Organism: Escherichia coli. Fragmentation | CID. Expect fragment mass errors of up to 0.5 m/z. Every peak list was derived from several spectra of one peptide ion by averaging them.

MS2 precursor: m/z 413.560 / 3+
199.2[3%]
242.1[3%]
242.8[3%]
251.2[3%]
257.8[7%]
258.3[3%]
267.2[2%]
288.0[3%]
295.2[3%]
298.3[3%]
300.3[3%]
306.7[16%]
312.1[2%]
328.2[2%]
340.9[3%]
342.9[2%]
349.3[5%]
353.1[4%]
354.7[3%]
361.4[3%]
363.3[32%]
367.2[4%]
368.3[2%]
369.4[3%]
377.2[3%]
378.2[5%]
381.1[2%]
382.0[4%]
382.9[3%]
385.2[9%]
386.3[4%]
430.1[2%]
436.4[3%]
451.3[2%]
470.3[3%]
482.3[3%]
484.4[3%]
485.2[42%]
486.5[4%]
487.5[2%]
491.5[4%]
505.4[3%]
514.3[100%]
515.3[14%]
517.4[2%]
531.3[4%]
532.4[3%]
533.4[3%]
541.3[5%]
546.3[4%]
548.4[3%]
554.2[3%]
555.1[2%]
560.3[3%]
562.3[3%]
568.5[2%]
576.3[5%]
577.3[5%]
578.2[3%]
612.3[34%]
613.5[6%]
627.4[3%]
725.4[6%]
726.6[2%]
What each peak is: 514.3 is y4; 627.4 is y5 +L; 612.3 is b5; 306.7 is b5++; 725.4 is b6 +L; 363.3 is b6++; 515.3 is y4 isotope; 726.6 is b6 isotope
ID: HAFQQLPELR [very strong, 99%]
Molecular formula: C56H87N17O15; Intensity explained: 48%; Protein: DNA mismatch repair protein MutS (mutS, P23909); Residues: 370-379